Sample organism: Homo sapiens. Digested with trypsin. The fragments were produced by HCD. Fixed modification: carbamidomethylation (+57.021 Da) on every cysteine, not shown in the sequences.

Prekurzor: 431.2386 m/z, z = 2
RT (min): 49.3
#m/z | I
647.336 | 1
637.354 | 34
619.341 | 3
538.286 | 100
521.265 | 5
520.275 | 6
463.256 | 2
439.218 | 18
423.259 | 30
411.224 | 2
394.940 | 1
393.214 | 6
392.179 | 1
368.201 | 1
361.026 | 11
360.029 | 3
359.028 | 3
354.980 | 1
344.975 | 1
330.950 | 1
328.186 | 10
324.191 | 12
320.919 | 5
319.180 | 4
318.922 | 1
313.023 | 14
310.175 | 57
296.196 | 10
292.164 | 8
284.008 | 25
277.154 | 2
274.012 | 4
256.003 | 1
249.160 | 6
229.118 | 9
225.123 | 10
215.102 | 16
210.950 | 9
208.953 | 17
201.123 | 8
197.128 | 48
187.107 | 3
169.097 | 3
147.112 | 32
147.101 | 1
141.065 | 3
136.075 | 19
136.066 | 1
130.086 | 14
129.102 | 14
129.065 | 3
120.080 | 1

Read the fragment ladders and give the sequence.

The neutral mass calculated from the precursor m/z 431.2386 and charge 2+ is 860.463 Da.

From a start of water plus a proton (19.018), the y ions read from the C-terminal end:
y1 147.112: +128.094 = K
y2 310.175: +163.063 = Y
y3 423.259: +113.084 = L/I
y4 538.286: +115.027 = D
y5 637.354: +99.068 = V
Intact peptide (MH+) less the final y ion: 224.12 = an unread stretch

Beginning at a proton (1.007), read the b ions from the N-terminus:
b ion 225.123: +224.116 = an unread stretch
b ion 324.191: +99.068 = V
b ion 439.218: +115.027 = D
Between the last b ion and the whole peptide (MH+ - H2O): 404.24 = an unread stretch

The steps fix <224.116>VDLYK, where a mass stands for residues that they leave open. L stands for leucine or isoleucine, which have the same mass.

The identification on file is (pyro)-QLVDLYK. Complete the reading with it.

224.116 = (pyro)-QL (calculated 224.116)
The peptide's calculated mass is 860.464 Da.

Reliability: firm, 99%
Interpreted peaks: y1 147.11; y2 310.18; y3 423.26; y4 538.29; y5 637.35; y5^2 319.18; b2 225.12; b3 324.19; b4 439.22; y1-H2O 129.10; y1-NH3 130.09; y2-H2O 292.16; y4-H2O 520.28; y5-H2O 619.34; a2 197.13; a3 296.20; a4 411.22; internal-VD-CO 187.11; internal-DL-CO 201.12; internal-VD 215.10; internal-DL 229.12; internal-LY-CO 249.16; internal-LY 277.15; internal-LVD 328.19; internal-DLY 392.18; immonium Y 136.08